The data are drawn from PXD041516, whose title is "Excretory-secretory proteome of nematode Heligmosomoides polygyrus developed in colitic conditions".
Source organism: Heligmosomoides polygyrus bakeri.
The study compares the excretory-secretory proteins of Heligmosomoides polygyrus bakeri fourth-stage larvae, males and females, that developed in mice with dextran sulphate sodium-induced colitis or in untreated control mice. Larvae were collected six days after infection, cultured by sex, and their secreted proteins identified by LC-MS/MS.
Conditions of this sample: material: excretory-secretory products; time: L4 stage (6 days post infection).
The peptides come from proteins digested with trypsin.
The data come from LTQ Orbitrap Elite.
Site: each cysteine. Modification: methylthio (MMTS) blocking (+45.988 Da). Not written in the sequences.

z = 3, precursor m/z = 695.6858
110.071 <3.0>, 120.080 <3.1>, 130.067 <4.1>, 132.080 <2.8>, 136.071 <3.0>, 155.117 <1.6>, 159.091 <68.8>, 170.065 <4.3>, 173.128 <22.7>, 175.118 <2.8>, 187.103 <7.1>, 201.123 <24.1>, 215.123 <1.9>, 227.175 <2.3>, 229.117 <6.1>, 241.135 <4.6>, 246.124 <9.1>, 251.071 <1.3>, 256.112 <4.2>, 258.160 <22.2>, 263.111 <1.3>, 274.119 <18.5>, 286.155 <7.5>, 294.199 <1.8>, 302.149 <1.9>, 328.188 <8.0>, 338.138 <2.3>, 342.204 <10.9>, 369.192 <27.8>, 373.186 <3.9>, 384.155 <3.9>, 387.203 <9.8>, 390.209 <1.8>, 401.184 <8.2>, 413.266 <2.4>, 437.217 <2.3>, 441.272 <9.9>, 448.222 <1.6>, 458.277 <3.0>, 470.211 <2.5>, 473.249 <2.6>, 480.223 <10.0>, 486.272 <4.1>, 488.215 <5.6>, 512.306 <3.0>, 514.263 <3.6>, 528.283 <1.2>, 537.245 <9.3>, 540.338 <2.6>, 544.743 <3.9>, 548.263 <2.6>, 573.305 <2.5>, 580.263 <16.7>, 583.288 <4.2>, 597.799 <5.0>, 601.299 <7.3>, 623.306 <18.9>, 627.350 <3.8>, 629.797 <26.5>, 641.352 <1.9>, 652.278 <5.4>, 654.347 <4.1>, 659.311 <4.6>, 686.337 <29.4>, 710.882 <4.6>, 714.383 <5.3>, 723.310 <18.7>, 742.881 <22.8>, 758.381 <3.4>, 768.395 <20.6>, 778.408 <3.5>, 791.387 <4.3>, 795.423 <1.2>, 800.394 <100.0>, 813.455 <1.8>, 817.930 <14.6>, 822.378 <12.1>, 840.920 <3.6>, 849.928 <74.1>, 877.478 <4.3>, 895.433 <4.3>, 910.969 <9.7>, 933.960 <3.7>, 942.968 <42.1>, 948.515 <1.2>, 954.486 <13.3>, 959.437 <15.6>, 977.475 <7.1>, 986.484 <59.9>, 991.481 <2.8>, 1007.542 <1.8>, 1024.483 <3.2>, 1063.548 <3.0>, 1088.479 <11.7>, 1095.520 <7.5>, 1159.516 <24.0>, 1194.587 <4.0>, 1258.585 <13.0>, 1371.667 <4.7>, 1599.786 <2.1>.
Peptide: ISWVDLLVAEHVADM(+15.99)TNR, 99%
Modifications: oxidation on M15 | Explained intensity: 89% | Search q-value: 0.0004 | Order not fixed by the main ion series: T16-N17
Peak labels: y14²⁺ (800.394), y15²⁺ (849.928), immonium W (159.091), y17²⁺ (986.484), y16²⁺ (942.968), y12²⁺ (686.337), b3-H2O (369.192), y11²⁺ (629.797), b2 (201.123), y10 (1159.516), y13²⁺ (742.881), a2 (173.128), int(WV-CO) (258.160), y14-CH4SO²⁺ (768.395), y6 (723.310), int(SW) (274.119), y10²⁺ (580.263), y8 (959.437), y15-CH4SO²⁺ (817.930), y17-CH4SO²⁺ (954.486), y11 (1258.585), y7 (822.378), y9 (1088.479), int(DLL) (342.204), y8²⁺ (480.223), int(VDLL) (441.272), b3 (387.203), y16-CH4SO²⁺ (910.969), y4 (537.245), int(SW-CO) (246.124), int(WVD) (401.184), int(VDL) (328.188), int(WV) (286.155), y10-CH4SO (1095.520), b5 (601.299), y17-H2O²⁺ (977.475), int(DL) (229.117), int(SWVD) (488.215), y5 (652.278), b6 (714.383), y11-CH4SO²⁺ (597.799), y12 (1371.667), y6-CH4SO (659.311), y13-CH4SO²⁺ (710.882), y14-H2O²⁺ (791.387), y8-CH4SO (895.433), b5-H2O (583.288), b4 (486.272), y11-CH4SO (1194.587), y3-NH3 (373.186), y9²⁺ (544.743), y16-H2O²⁺ (933.960), int(WVDL) (514.263), y15-H2O²⁺ (840.920), y7-CH4SO (758.381), y9-CH4SO (1024.483), immonium H (110.071), a4 (458.277), y1 (175.118), y10-CH4SO²⁺ (548.263), y4-CH4SO (473.249), a5 (573.305), int(VAEH) (437.217), int(LL) (227.175), y14 (1599.786), y3 (390.209), y8-CH4SO²⁺ (448.222)